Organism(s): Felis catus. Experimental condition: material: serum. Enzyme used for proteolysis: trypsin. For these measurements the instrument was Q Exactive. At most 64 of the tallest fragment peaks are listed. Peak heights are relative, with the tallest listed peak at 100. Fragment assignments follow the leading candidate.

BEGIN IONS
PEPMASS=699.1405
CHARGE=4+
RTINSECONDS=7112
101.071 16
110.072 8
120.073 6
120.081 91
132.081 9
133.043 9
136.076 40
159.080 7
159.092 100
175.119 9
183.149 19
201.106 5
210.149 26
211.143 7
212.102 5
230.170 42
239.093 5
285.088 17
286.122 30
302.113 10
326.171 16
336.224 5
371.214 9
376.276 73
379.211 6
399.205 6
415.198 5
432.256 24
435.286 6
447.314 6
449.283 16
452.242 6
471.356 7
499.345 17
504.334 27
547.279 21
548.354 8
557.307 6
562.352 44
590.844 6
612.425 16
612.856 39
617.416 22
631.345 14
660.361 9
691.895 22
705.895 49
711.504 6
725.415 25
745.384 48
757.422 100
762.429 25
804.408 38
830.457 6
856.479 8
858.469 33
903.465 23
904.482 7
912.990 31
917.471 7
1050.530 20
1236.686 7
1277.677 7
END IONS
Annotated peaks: 175.119 is y1, 432.256 is y4, 547.279 is y5, 660.361 is y6, 757.422 is y7, 379.211 is y7^2+, 856.479 is y8, 449.283 is b3^2+, 612.856 is b6^2+, 705.895 is b7^2+, 762.429 is b8^2+, 912.990 is b10^2+, 904.482 is b10-17^2+, 183.149 is internal PL-28, 211.143 is internal PL, 302.113 is internal WD, 326.171 is internal PLD, 415.198 is internal IWD, 120.081 is immonium F, 136.076 is immonium Y, 159.092 is immonium W, 230.170 is intact tag
Proposed peptides:
1. [+229.1629]-K[+229.1629]YFPETWIWDLVPLDLSGR, 99%
PTMs: a TMT 6/10/11-plex tag on the N-terminus and a TMT 6/10/11-plex tag on K1 | Molecular formula: C129[13C]8H203N27[15N]2O33 | Theoretical neutral mass: 2792.5307 Da | From protein: Pregnancy zone protein-like (PZP, A0ABI7YCX2) | Measured neutral mass: 2792.533 Da | Order not fixed by the main ion series: K1-F3, P4-T6, W9-D10, L16-G18